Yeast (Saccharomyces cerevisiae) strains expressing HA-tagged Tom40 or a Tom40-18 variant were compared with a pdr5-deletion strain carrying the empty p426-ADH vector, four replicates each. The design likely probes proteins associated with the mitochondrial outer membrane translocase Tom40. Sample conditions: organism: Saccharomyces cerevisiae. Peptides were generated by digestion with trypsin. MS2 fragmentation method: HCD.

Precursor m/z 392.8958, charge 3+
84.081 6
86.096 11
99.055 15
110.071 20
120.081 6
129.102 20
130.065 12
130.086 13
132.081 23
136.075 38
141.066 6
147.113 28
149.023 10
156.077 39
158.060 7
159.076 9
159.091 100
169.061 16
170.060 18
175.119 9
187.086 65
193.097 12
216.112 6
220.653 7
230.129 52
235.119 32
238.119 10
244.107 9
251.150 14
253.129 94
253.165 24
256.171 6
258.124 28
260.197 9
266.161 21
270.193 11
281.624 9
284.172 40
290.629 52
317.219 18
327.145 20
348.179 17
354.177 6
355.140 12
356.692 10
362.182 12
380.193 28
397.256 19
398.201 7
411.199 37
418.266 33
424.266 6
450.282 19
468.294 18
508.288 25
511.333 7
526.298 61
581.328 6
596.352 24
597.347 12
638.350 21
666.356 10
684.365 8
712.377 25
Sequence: LRPTAGYTGLK
Reliability: 99%
Error: -0.6 ppm
Backbone bonds with an ion: 8 of 10
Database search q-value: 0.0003
Measured neutral mass: 1175.666 Da
Explained peaks: 84.081 immonium K-NH3, 86.096 immonium L/I, 129.102 y1-H2O, 130.086 y1-NH3, 136.075 immonium Y, 147.113 y1, 175.119 b3-H2O++, 253.165 b2-NH3, 260.197 y2, 270.193 b2, 317.219 y3, 418.266 y4, 450.282 b4-H2O, 468.294 b4, 581.328 y5, 596.352 b6, 638.350 y6